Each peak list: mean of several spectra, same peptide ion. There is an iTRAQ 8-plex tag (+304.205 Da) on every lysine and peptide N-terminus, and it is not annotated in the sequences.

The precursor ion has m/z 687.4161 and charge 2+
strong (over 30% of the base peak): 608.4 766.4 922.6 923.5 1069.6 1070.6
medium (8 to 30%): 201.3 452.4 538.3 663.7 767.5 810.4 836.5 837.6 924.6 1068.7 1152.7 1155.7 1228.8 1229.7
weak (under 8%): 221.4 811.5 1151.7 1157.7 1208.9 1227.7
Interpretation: FGVVESK
Confidence in the match: highly likely, 95%
Mods: only the fixed ones
Calculated mass: 1372.8176 Da
Protein's organism: Arabidopsis thaliana
Fragment annotation: 452.4: b1 | 538.3: y2 | 608.4: b3 | 766.4: y4 | 767.5: y4+i | 836.5: b5 | 837.6: b5+i | 922.6: y6

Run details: Taxonomy: Arabidopsis thaliana. Which fragmentation method? CID. Expect fragment mass errors of up to 0.5 m/z.